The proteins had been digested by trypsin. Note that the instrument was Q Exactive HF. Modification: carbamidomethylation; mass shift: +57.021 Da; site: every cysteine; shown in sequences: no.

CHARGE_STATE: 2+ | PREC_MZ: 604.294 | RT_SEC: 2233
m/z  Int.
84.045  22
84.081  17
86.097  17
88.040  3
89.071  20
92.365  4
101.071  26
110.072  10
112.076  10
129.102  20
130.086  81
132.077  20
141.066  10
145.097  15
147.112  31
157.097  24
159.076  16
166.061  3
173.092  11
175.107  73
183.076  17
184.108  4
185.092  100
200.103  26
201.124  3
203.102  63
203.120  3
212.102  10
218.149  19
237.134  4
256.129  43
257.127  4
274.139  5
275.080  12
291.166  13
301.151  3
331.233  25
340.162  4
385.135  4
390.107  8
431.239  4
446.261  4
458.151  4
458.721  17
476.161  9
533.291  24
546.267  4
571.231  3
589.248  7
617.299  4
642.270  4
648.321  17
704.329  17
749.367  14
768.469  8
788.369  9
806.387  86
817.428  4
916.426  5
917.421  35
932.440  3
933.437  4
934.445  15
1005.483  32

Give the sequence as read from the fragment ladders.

The precursor at m/z 604.294, charge 2+, has a neutral mass of 1206.573 Da.

y series, read from the C-terminus, starting from water plus a proton (19.018):
y1 147.112: +128.094 = K
y2 218.149: +71.037 = A
y3 331.233: +113.084 = L/I
y4 446.261: +115.028 = D
y5 533.291: +87.030 = S
y6 648.321: +115.030 = D
y7 749.367: +101.046 = T
y8 806.387: +57.020 = G
y9 934.445: +128.058 = Q
y10 1005.483: +71.038 = A
From: last y ion; to: whole peptide (MH+); difference: 202.10 = maybe T + T

The b-ion series, read from the N-terminus, with a start of 1.007 (one proton):
b2 203.102: +202.095 = tentatively A + M, or T + T, order unknown
b3 274.139: +71.037 = A

From these steps alone: {202.095}AQGTDSDLAK. L = Leu or Ile.

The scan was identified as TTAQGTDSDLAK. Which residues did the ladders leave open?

- TT: calculated 202.095, observed 202.095
Its calculated mass is 1206.573 Da, and the precursor gives 1206.573.

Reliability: 99%
Annotation:
ion	m/z
imm. Q-NH3	84.045
imm. K-NH3	84.081
imm. L/I	86.097
imm. D	88.040
imm. Q	101.071
y(1)-H2O	129.102
y(1)-NH3	130.086
int(GT-H2O)	141.066
int(TA-CO)	145.097
y(1)	147.112
int(GT)	159.076
int(TA)	173.092
a(2)	175.107
b(2)-H2O	185.092
int(AQ)	200.103
y(2)-NH3	201.124
b(2)	203.102
y(2)	218.149
b(3)-H2O	256.129
b(3)	274.139
int(TAQ)	301.151
y(3)	331.233
y(4)	446.261
y(9)-H2O²⁺	458.721
y(5)	533.291
y(6)	648.321
y(7)	749.367
y(8)	806.387
y(9)-NH3	917.421
y(9)	934.445
y(10)	1005.483